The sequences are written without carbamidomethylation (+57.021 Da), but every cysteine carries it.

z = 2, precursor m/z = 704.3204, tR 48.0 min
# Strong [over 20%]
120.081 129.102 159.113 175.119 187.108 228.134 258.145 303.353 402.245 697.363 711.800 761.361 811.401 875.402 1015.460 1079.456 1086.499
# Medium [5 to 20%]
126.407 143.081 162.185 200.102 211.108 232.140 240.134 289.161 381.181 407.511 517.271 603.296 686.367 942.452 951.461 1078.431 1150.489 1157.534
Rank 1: SVAAGM(+15.99)NPM(+15.99)DLNR - 99%
Mods: oxidation on M6 and oxidation on M9; Elemental formula: C55H94N18O21S2; Explained intensity: 76%; Observed mass: 1406.626 Da
Assignments: 761.361 y6 | 159.113 a2 | 187.108 b2 | 258.145 b3 | 1079.456 y9 | 697.363 y6-CH4SO | 175.119 y1 | 1015.460 y9-CH4SO | 1086.499 y10-CH4SO | 875.402 y7 | 228.134 internal LN | 402.245 y3 | 811.401 y7-CH4SO | 1150.489 y10 | 240.134 b3-H2O | 289.161 y2 | 1157.534 y11-CH4SO | 517.271 y4 | 200.102 internal AAG | 143.081 internal AA | 381.181 y6++

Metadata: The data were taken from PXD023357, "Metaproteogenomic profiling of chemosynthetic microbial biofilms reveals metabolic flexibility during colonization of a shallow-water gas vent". The sample: organism: microbial mat metagenome (Epsilon- and Gammaproteobacteria); material: filamentous microbial biofilm; setting: shallow-water marine gas vent, about 3 m depth; extract: total protein, Laemmli buffer and urea, in-gel trypsin digest; method: label-free nanoLC-MS/MS, C18, Q Exactive HF, data-dependent acquisition. Proteins were proteolysed with trypsin.